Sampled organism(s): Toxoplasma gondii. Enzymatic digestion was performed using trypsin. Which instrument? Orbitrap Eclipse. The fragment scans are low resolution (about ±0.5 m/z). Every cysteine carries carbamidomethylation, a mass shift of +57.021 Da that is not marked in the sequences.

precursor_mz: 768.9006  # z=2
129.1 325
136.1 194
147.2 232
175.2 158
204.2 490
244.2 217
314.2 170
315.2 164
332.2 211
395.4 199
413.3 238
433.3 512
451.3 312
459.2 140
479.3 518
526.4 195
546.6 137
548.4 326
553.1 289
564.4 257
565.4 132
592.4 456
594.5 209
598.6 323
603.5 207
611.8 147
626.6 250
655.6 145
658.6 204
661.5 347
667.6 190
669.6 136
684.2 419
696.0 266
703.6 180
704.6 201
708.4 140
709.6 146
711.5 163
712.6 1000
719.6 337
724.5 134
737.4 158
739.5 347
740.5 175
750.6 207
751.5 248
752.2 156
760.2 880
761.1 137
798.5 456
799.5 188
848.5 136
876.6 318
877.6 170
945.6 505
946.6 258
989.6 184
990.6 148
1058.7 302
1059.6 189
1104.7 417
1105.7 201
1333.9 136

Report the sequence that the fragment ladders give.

At charge 2+, a precursor m/z of 768.9006 gives a neutral mass of 1535.787 Da.

Here is the y series, read from the C-terminus and starting from water plus a proton (19.018):
y1 147.2: +128.2 = K/Q
y2 204.2: +57.0 = G
y3 332.2: +128.0 = K/Q
y4 433.3: +101.1 = T
y5 548.4: +115.1 = D
y6 661.5: +113.1 = L/I
y7 798.5: +137.0 = H
y8 945.6: +147.1 = F
y9 1058.7: +113.1 = L/I
From the last y ion to the whole peptide (MH+): 478.1 = residues not identified by this step

Stepping through the b ions from the N-terminus, beginning from a proton (1.007):
b? 479.3: +478.3 = residues not identified by this step
b? 592.4: +113.1 = L/I
b? 739.5: +147.1 = F
b? 876.6: +137.1 = H
b? 989.6: +113.0 = L/I
b? 1104.7: +115.1 = D
b? 1333.9: +229.2 = a gap that fits D + N, or K/Q + T (order open)
The last b ion falls 184.9 short of MH+ minus water, which corresponds to a gap that fits A + N, or G + K/Q (order open)

These singly charged ions give only part of the sequence: <gap 478.3>LFHLDT(K/Q)G(K/Q). Leu and Ile weigh the same, so both are written L.

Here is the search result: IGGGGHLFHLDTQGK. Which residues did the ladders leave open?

Gap 478.3 -> IGGGGH (478.229)
The whole peptide comes to 1535.784 Da, against 1535.787 measured.

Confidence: almost certain, 99%
Assigned peaks: {"y1": 147.2, "y2": 204.2, "y3": 332.2, "y4": 433.3, "a6": 451.3, "b6": 479.3, "y5": 548.4, "b11(2+)": 553.1, "a7": 564.4, "b7": 592.4, "y10(2+)": 598.6, "b12(2+)": 603.5, "y12(2+)": 655.6, "y6": 661.5, "b13(2+)": 667.6, "y13(2+)": 684.2, "b14(2+)": 696.0, "y14-H2O(2+)": 703.6, "a8": 711.5, "y14(2+)": 712.6, "b8": 739.5, "b8 iso1": 740.5, "prec-H2O(2+)": 760.2, "y7": 798.5, "y7 iso1": 799.5, "a9": 848.5, "b9": 876.6, "b9 iso1": 877.6, "y8": 945.6, "y8 iso1": 946.6, "b10": 989.6, "b10 iso1": 990.6, "y9": 1058.7, "y9 iso1": 1059.6, "b11": 1104.7, "b11 iso1": 1105.7, "b13": 1333.9}